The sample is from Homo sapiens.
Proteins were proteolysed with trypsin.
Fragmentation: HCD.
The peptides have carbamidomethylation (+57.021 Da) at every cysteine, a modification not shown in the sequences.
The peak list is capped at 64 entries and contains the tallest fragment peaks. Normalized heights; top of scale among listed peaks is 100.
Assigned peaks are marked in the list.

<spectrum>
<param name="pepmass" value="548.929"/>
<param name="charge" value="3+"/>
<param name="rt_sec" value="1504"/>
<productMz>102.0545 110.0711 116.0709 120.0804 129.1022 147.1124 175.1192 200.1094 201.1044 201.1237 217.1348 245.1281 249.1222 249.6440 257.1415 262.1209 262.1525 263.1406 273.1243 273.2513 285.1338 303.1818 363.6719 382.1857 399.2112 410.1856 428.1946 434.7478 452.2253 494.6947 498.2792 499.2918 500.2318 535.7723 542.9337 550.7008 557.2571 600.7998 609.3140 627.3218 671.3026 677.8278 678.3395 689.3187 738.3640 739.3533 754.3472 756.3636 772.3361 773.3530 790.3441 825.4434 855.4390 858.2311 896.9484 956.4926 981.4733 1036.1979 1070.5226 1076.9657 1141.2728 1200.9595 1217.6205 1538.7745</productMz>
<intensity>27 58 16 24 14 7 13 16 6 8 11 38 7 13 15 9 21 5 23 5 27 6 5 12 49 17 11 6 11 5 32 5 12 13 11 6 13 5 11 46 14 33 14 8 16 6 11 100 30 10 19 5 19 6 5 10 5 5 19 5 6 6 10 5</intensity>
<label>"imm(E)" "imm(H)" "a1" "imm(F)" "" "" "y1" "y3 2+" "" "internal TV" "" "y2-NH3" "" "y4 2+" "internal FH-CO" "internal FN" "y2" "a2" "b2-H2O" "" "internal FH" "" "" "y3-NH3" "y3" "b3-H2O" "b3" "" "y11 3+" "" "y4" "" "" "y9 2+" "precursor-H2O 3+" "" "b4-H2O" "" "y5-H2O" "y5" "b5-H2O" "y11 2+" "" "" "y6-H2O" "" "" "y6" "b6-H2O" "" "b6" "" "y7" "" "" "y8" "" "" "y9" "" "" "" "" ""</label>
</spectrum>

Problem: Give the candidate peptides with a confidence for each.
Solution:
1. (+42.01)-TFHFNTVEEVHSR (99%)